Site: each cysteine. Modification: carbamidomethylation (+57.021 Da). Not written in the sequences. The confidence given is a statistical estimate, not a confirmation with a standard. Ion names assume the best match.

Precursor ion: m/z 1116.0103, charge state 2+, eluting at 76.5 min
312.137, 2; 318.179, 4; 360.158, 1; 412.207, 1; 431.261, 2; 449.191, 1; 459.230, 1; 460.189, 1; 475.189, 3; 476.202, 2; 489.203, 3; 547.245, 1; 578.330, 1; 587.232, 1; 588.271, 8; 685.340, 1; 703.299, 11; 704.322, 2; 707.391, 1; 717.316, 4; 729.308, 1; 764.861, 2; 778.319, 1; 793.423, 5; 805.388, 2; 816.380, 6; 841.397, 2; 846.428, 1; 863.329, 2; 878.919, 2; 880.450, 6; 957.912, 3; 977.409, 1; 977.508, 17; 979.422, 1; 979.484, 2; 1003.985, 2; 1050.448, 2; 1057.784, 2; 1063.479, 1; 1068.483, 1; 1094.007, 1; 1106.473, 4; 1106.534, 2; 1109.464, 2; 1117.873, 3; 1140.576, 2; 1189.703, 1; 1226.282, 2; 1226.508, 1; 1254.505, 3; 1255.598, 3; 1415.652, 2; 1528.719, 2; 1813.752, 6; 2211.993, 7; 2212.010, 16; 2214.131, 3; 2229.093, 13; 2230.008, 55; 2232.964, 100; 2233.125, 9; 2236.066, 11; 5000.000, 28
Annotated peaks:
880.450: y8
977.508: y9 +P
1140.576: y10 +Y
1255.598: y11 +D
1415.652: y12 +C
1528.719: y13 +L
764.861: y13++
878.919: y15++ +ID
475.189: b4
588.271: b5 +I
703.299: b6 +D
816.380: b7 +L
1254.505: b10 +CDY
1226.508: a10
Proposed peptides:
#1 VEDMIDLCDYPNSQFVTGK - 90%
Modifications: only the fixed ones; Calculated monoisotopic mass: 2229.9922 Da; Intensity explained: 17%; Backbone bonds with an ion: 8 of 18; Residues whose order the peaks leave open: V1-M4, N12-K19

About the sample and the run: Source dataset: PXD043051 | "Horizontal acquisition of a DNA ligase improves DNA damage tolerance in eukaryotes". In terms of species, the sample is from Adineta vaga. The sample: material: whole animal soluble protein extract. Proteins were digested with trypsin. Instrument | timsTOF Pro.